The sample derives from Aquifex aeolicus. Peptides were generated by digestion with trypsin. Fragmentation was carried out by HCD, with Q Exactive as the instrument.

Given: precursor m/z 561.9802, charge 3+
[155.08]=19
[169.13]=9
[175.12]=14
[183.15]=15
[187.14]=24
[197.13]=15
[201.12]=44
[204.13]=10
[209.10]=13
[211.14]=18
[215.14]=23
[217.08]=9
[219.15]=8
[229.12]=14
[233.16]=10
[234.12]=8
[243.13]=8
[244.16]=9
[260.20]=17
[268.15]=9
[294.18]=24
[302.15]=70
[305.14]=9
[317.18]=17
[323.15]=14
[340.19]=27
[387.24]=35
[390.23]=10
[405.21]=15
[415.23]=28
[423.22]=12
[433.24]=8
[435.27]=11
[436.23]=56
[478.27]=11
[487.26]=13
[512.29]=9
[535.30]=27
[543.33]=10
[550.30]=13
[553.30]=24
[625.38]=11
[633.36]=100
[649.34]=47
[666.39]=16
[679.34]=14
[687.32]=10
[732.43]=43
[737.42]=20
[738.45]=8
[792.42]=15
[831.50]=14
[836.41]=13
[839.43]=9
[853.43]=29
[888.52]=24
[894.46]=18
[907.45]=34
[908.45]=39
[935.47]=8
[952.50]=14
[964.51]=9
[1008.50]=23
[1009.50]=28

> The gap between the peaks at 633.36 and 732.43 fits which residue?
The spacing of 99.07 matches valine (V), whose residue mass is 99.07.

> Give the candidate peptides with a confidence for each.
HANLVNFGVVPLEFK (99%)

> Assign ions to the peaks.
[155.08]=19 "unknown"
[169.13]=9 "unknown"
[175.12]=14 "unknown"
[183.15]=15 "unknown"
[187.14]=24 "unknown"
[197.13]=15 "unknown"
[201.12]=44 "unknown"
[204.13]=10 "unknown"
[209.10]=13 "b2"
[211.14]=18 "unknown"
[215.14]=23 "unknown"
[217.08]=9 "unknown"
[219.15]=8 "unknown"
[229.12]=14 "unknown"
[233.16]=10 "unknown"
[234.12]=8 "unknown"
[243.13]=8 "unknown"
[244.16]=9 "unknown"
[260.20]=17 "unknown"
[268.15]=9 "b5(2+)"
[294.18]=24 "y2"
[302.15]=70 "unknown"
[305.14]=9 "b3-18"
[317.18]=17 "y5(2+)"
[323.15]=14 "b3"
[340.19]=27 "int PLE"
[387.24]=35 "unknown"
[390.23]=10 "unknown"
[405.21]=15 "y3-18"
[415.23]=28 "unknown"
[423.22]=12 "y3"
[433.24]=8 "unknown"
[435.27]=11 "unknown"
[436.23]=56 "b4"
[478.27]=11 "unknown"
[487.26]=13 "int PLEF"
[512.29]=9 "unknown"
[535.30]=27 "b5"
[543.33]=10 "unknown"
[550.30]=13 "unknown"
[553.30]=24 "unknown"
[625.38]=11 "unknown"
[633.36]=100 "y5"
[649.34]=47 "b6"
[666.39]=16 "unknown"
[679.34]=14 "unknown"
[687.32]=10 "unknown"
[732.43]=43 "y6"
[737.42]=20 "unknown"
[738.45]=8 "unknown"
[792.42]=15 "unknown"
[831.50]=14 "y7"
[836.41]=13 "b8-17"
[839.43]=9 "unknown"
[853.43]=29 "b8"
[888.52]=24 "y8"
[894.46]=18 "unknown"
[907.45]=34 "unknown"
[908.45]=39 "unknown"
[935.47]=8 "b9-17"
[952.50]=14 "b9"
[964.51]=9 "unknown"
[1008.50]=23 "unknown"
[1009.50]=28 "unknown"

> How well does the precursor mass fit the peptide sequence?
Calculated m/z: 561.9788; error: +2.6 ppm.

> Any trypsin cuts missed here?
None present.

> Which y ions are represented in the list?
y2, y3, y5, y6, y7 and y8.

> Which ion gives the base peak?
The peak at m/z 633.36 belongs to y5, i.e. the last 5 residues (PLEFK), charge 1+.